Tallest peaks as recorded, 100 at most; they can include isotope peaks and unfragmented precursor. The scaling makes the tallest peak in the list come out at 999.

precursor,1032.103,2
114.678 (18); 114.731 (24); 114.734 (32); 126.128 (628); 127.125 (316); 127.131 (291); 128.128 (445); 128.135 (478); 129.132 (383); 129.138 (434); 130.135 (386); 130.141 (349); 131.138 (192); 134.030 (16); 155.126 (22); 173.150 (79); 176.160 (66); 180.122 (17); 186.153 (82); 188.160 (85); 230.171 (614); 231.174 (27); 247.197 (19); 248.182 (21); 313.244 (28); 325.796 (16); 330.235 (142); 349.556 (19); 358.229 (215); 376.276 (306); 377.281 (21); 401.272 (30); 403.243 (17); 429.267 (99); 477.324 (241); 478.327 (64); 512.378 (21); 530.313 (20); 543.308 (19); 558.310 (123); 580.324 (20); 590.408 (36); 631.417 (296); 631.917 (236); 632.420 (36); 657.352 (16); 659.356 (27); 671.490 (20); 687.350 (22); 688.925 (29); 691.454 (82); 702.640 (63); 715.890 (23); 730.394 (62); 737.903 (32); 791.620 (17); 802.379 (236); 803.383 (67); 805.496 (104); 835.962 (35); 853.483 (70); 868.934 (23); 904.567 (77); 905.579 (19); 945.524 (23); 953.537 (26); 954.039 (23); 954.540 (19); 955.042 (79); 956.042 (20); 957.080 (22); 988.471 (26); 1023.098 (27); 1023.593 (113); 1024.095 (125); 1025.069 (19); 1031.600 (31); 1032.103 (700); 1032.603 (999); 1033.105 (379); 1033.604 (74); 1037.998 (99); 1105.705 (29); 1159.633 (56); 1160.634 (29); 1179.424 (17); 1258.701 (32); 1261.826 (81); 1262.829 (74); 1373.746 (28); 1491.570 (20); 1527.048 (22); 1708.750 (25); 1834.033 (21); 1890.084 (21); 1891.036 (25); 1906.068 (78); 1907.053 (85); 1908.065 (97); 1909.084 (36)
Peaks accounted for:
376.276: y1 +K[+229.1629]
477.324: y2 +T
590.408: y3 +L
691.454: y4 +T
805.496: y5 +N
904.567: y6 +V
1261.826: y7 +K[+229.1629]
631.417: y7++
688.925: y8++ +D
853.483: y11++ +AEE
358.229: b1 +[+229.1629]-Q
429.267: b2 +A
558.310: b3 +E
687.350: b4 +E
802.379: b5 +D
1159.633: b6 +K[+229.1629]
580.324: b6++
1258.701: b7 +V
835.962: b11-NH3++
330.235: a1
401.272: a2
530.313: a3
659.356: a4
1023.098: prec-H2O++
1023.593: prec-NH3++
1032.103: prec++
230.171: intact tag
126.128: reporter
127.125: reporter
127.131: reporter
128.128: reporter
128.135: reporter
129.132: reporter
129.138: reporter
130.135: reporter
130.141: reporter
131.138: reporter
231.174: intact tag 13C
377.281: y1 13C
478.327: y2 13C
631.917: y7++ 13C
632.420: y7++ 13C2
803.383: b5 13C
1024.095: prec-NH3++ 13C
1032.603: prec++ 13C
1033.105: prec++ 13C2
1033.604: prec++ 13C3
1160.634: b6 13C
1262.829: y7 13C
Leading candidate: [+229.1629]-QAEEDK[+229.1629]VNTLTK[+229.1629] (high)
Modified residues: a TMT 6/10/11-plex tag on the N-terminus, a TMT 6/10/11-plex tag on K6 and a TMT 6/10/11-plex tag on K12
Elemental formula: C81[13C]12H158N19[15N]3O29
Calculated mass: 2062.1879 Da
Matched intensity: 85%
Peptide ends: one end was not made by the enzyme

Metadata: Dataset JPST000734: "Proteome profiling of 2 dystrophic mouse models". The specimen is from Mus musculus. Sample conditions: strain: C57BL/6 background; material: tibialis anterior muscle; health: mixed: healthy and Duchenne muscular dystrophy models; time: 16 weeks of age; multiplexed genotypes: wild type, mdx, mdx52 (3 mice each); fraction: IEF fraction 63. Enzyme used for proteolysis: trypsin. Fragmentation was carried out by HCD, with Q Exactive as the instrument.